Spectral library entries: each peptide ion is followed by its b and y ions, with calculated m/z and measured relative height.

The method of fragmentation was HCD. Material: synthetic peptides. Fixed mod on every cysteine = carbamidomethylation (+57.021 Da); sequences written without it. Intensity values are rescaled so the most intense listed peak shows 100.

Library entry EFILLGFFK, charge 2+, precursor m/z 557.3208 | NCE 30
BEGIN PEAKS
147.113 [8] y1
277.118 [42] b2
294.181 [19] y2
362.723 [3] y6²⁺
390.202 [14] b3
419.265 [6] y7²⁺
441.250 [7] y3
492.799 [1] y8²⁺
498.271 [100] y4
503.286 [4] b4
611.355 [92] y5
724.439 [100] y6
837.523 [58] y7
984.592 [3] y8
END PEAKS

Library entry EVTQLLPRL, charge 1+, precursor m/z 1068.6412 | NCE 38
BEGIN PEAKS
229.118 [67] b2
330.166 [22] b3
385.256 [93] y3
458.225 [100] b4
571.309 [79] b5
684.393 [18] b6
937.547 [36] b8
939.599 [21] y8
END PEAKS

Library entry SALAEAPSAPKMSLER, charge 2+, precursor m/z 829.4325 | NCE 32
BEGIN PEAKS
159.076 [6] b2
175.119 [10] y1
272.160 [23] b3
304.162 [1] y2
343.198 [10] b4
466.255 [2] y8²⁺
472.240 [9] b5
504.278 [3] y4
509.771 [1] y9²⁺
543.277 [4] b6
558.298 [24] y10²⁺
593.816 [14] y11²⁺
635.318 [3] y5
658.337 [5] y12²⁺
693.856 [7] y13²⁺
750.398 [4] y14²⁺
798.399 [2] b9
860.466 [25] y7
931.503 [5] y8
1018.535 [9] y9
1115.588 [100] y10
1186.625 [28] y11
1315.667 [16] y12
1386.705 [9] y13
END PEAKS

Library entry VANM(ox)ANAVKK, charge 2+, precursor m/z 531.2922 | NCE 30
BEGIN PEAKS
147.113 [24] y1
171.113 [44] b2
275.208 [29] y2
285.156 [20] b3
374.276 [5] y3
389.218 [5] y7²⁺
432.191 [9] b4
445.313 [6] y4
446.239 [100] y8²⁺
481.758 [90] y9²⁺
503.228 [4] b5
559.356 [12] y5
630.393 [42] y6
688.308 [10] b7
777.429 [17] y7
787.377 [8] b8
891.472 [47] y8
962.509 [17] y9
END PEAKS